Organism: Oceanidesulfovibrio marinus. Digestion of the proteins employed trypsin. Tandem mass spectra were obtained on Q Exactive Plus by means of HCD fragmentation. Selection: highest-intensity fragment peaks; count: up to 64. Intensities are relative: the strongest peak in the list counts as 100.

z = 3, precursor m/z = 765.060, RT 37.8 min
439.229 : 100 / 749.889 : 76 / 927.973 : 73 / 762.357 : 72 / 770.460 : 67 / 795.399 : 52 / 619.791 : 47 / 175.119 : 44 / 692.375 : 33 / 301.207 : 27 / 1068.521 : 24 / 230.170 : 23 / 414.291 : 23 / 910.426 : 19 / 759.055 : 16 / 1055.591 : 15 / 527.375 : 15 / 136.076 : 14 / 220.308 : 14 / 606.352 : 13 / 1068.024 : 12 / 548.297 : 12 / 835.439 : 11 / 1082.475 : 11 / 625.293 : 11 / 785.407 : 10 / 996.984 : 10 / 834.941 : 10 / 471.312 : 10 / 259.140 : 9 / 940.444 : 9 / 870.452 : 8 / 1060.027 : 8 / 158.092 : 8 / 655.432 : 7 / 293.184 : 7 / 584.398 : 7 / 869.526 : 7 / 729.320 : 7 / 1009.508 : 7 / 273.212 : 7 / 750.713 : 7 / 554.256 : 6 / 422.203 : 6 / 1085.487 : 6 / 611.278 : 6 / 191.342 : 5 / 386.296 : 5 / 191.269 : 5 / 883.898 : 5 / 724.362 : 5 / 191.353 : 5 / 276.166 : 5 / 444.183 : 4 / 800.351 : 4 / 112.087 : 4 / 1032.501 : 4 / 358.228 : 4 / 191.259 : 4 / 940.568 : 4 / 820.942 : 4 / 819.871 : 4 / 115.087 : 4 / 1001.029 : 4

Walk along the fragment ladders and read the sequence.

Neutral mass 2292.158 Da (precursor m/z 765.060, 3+).

y ladder, starting at 19.018 for water plus a proton, read from the C-terminus:
y1 175.119: +156.101 = R
y2 276.166: +101.047 = T
y3 439.229: +163.063 = Y
y4 554.256: +115.027 = D
y5 625.293: +71.037 = A
y6 724.362: +99.069 = V
y7 795.399: +71.037 = A
y8 910.426: +115.027 = D
y10 1082.475: +172.049 = a gap that fits D + G (order open)
Beyond the last y ion, up to the whole peptide (MH+): 1210.69 = a stretch that the mass alone does not identify

b-ion ladder, read starting at the N-terminus, from a single proton (1.007):
b1 301.207: +300.200 = A with the terminal +229.16
b2 414.291: +113.084 = L/I
b3 527.375: +113.084 = L/I
b4 655.432: +128.057 = Q
b5 770.460: +115.028 = D
b6 869.526: +99.066 = V
b7 940.568: +71.042 = A
b8 1055.591: +115.023 = D

b 1055.591 plus y 1082.475 differs from the neutral mass plus two protons by 156.11 = R

What the steps support is (+229.16)-ALLQDVADR(172.049 Da)DAVADYTR; they leave the rest open. Read L as L or I.

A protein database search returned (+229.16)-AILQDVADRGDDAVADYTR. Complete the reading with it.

GD weighs 172.048, for the gap of 172.049.
The peptide's calculated mass is 2292.155 Da.

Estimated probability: 99%
What each peak is:
112.087 R-NH3 immonium
136.076 Y immonium
158.092 y1-NH3
175.119 y1
230.170 cleaved tag
259.140 y2-NH3
273.212 a1
276.166 y2
301.207 b1
386.296 a2
414.291 b2
422.203 y3-NH3
439.229 y3
444.183 internal-DRGD
527.375 b3
554.256 y4
606.352 b9^2
611.278 y11-NH3^2
619.791 y11^2
625.293 y5
655.432 b4
692.375 b11^2
724.362 y6
749.889 b12^2
759.055 precursor-H2O^3
762.357 y14^2
770.460 b5
785.407 b13^2
795.399 y7
819.871 y15^2
834.941 b14^2
835.439 b14^2 isotope
869.526 b6
870.452 b15^2
883.898 y16^2
910.426 y8
927.973 b16^2
940.444 y17^2
940.568 b7
996.984 y18^2
1009.508 b17^2
1055.591 b8
1060.027 b18^2
1082.475 y10